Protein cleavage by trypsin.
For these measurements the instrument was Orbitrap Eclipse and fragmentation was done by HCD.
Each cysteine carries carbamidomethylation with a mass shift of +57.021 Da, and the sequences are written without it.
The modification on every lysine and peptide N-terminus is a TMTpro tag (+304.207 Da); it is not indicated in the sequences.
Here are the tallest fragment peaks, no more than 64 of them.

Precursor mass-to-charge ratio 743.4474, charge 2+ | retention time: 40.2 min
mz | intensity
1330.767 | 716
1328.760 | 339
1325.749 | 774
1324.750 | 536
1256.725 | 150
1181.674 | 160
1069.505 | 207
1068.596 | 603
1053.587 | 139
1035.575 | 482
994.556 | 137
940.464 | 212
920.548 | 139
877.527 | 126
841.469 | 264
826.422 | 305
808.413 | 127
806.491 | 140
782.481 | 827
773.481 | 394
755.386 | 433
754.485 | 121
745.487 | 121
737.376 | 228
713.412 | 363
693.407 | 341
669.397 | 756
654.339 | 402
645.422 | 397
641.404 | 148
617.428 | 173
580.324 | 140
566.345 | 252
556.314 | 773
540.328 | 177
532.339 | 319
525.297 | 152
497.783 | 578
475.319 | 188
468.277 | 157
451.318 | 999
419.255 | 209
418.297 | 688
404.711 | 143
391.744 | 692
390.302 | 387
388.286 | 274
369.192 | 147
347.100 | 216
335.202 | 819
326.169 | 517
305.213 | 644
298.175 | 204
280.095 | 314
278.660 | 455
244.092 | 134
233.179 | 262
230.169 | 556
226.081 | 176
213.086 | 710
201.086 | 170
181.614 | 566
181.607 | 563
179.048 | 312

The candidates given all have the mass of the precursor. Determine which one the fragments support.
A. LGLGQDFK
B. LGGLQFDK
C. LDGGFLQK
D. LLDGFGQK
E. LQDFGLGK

Final answer: B, LGGLQFDK. Matched b and y ion counts: 9 for A, 12 for B, 4 for C, 4 for D and 4 for E.

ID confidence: 99%
Assigned peaks: 305.213: whole tag; 390.302: a1+; 418.297: b1+; 451.318: y1+; 475.319: b2+; 532.339: b3+; 566.345: y2+; 617.428: a4+; 645.422: b4+; 713.412: y3+; 745.487: a5+; 773.481: b5+; 841.469: y4+; 920.548: b6+; 994.556: y6-NH3+; 1035.575: b7+; 1068.596: y7+